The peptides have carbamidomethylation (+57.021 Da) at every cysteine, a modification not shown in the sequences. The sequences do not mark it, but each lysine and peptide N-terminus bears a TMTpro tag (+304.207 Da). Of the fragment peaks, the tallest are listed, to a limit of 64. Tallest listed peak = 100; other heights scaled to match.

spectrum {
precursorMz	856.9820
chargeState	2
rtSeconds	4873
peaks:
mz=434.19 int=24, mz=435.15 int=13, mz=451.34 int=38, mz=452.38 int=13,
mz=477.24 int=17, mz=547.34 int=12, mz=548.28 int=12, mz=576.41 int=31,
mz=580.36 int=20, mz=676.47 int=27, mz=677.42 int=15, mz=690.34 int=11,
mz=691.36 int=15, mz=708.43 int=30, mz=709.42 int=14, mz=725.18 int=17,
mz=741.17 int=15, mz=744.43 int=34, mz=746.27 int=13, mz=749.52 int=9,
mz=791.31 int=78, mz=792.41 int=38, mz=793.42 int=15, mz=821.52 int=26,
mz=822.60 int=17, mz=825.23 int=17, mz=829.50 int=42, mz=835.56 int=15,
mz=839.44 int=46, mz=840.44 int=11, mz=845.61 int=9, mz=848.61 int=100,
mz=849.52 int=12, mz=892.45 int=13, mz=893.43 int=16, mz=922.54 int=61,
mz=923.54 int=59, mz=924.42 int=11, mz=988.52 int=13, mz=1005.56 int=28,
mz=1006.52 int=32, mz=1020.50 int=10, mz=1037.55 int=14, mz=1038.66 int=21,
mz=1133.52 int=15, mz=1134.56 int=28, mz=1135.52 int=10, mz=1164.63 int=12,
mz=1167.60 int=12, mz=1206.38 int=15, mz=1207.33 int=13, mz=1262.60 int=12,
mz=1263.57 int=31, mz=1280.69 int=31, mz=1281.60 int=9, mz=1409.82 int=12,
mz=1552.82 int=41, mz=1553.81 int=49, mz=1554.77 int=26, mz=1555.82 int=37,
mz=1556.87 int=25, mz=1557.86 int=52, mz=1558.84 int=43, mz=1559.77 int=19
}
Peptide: ELEDTIQEK
Match confidence: 99%
Modifications: only the fixed ones | Calculated mass: 1711.9489 Da | Mass error: +0.3 ppm | Share of listed intensity explained: 32% | Cleavages seen: 8 of 8 | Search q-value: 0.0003
Peaks accounted for:
434.19  b1
451.34  y1
452.38  y1+i
547.34  b2
580.36  y2
676.47  b3
677.42  b3+i
691.36  y3-NH3
708.43  y3
709.42  y3+i
791.31  b4
792.41  b4+i
821.52  y4
822.60  y4+i
892.45  b5
922.54  y5
1005.56  b6
1037.55  y6
1133.52  b7
1262.60  b8

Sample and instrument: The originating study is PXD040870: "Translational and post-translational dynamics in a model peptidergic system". Sample organism: Rattus norvegicus. Proteome and phosphoproteome of rat supraoptic nucleus (neuronal cell bodies) and neurointermediate lobe (axonal terminals) were compared between control rats and rats water-deprived for 48 hours. Samples were TMTpro 16-plex labelled, pooled and fractionated by high pH reversed-phase chromatography before LC-MS/MS. Sample conditions: strain: Sprague Dawley; material: supraoptic nucleus (neuronal cell bodies); group: treatments mixed within TMT plex: control and 48 h water deprivation; fraction: 12. Cleavage enzyme: trypsin. Setup: Orbitrap Fusion Lumos, CID. Expect fragment mass errors of up to 0.5 m/z.